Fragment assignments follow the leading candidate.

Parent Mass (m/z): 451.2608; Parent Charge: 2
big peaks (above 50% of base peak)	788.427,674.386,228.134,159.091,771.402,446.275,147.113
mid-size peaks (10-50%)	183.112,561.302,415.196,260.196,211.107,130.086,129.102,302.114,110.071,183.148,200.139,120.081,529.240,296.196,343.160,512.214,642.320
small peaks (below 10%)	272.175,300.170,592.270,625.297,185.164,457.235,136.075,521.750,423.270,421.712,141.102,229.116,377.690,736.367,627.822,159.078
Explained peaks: 788.427 (y6), 674.386 (y5), 228.134 (b2), 159.091 (imm W), 771.402 (y6-17), 446.275 (y3), 147.113 (y1), 561.302 (y4), 415.196 (internal-LDW), 260.196 (y2), 211.107 (b2-17), 130.086 (y1-17), 129.102 (y1-18), 302.114 (internal-DW), 200.139 (a2), 529.240 (internal-NLDW), 343.160 (internal-NLD), 642.320 (b5), 272.175 (internal-WL-28), 300.170 (internal-WL), 625.297 (b5-17), 229.116 (internal-LD)
Interpretation: LNLDWLK [0.99]
Modified residues: none | Chemical formula: C43H68N10O11 | Matched intensity: 80% | Cleavages seen: 6 of 6 | Source protein: tRNA-dihydrouridine(16/17) synthase [NAD(P)(+)] (AXG93_3415s1300, A0A176WED4) | Species: Marchantia polymorpha | Measured neutral mass: 900.507 Da | Residues the ladder does not order: none

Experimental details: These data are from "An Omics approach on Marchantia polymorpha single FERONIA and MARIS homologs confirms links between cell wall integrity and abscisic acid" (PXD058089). The biological material was derived from Marchantia polymorpha. The sample: run type: fraction series; material: thallus with rhizoids; pooled conditions: Tak-1, Tak-2, Mpfer-1, Mpmri-1; extract: strong cation exchange fractionation; fraction: SCX fraction 8. Proteins were proteolysed with trypsin. For these measurements the instrument was Q Exactive Plus and fragmentation was done by HCD.